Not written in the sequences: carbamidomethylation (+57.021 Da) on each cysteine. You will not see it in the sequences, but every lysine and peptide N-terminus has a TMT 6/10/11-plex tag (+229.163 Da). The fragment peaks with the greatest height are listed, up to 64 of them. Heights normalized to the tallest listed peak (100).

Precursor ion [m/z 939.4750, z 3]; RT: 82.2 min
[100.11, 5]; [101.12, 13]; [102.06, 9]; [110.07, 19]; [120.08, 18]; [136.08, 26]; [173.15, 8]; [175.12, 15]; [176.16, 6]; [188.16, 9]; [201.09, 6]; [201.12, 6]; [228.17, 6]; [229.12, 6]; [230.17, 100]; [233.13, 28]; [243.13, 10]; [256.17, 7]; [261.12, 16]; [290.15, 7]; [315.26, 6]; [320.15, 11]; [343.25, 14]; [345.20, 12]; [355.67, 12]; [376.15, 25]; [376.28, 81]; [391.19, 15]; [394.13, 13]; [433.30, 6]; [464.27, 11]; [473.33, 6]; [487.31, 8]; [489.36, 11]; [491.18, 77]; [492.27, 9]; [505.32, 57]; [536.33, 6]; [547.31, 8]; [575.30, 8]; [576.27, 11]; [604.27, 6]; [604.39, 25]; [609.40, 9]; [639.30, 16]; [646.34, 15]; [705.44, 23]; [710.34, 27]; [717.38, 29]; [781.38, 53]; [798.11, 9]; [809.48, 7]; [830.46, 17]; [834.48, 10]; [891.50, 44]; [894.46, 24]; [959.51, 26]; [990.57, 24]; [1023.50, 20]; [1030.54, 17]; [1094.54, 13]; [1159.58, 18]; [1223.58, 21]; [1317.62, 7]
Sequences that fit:
- DFM(+15.99)AALEAEPYDDIVGETVEK [very strong, 99%]
Chemical formula: C119[13C]8H196N24[15N]2O43S
Error: +5.4 ppm
Matched intensity: 81%
Backbone bonds with an ion: 16 of 20
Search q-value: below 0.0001
Source protein: Microtubule-associated protein 4 (Map4, P27546)
Position in protein: 24-44
Neutral mass: 2815.403 Da
Order not fixed by the main ion series: P10-I14
Fragment annotation: 376.28 y1 | 505.32 y2 | 604.39 y3 | 705.44 y4 | 834.48 y5 | 891.50 y6 | 990.57 y7 | 345.20 b1 | 492.27 b2 | 639.30 b3 | 710.34 b4 | 781.38 b5 | 894.46 b6 | 1023.50 b7 | 1094.54 b8 | 1223.58 b9 | 487.31 y2-H2O | 575.30 b3-CH4SO | 646.34 b4-CH4SO | 717.38 b5-CH4SO | 830.46 b6-CH4SO | 959.51 b7-CH4SO | 1030.54 b8-CH4SO | 1159.58 b9-CH4SO | 464.27 a2 | 201.09 internal EA | 201.12 internal TV | 229.12 internal DI | 233.13 internal PY-CO | 243.13 internal LE | 256.17 internal AAL | 261.12 internal PY | 376.15 internal PYD | 394.13 internal YDD | 491.18 internal PYDD | 604.27 internal PYDDI | 102.06 imm(E) | 120.08 imm(F) | 136.08 imm(Y) | 230.17 whole tag

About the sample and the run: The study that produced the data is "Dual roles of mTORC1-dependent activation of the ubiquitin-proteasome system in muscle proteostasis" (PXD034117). Biological source: Mus musculus. Conditions of this sample: material: skeletal muscle. Peptides were produced with trypsin as the protease. Recorded on Q Exactive HF.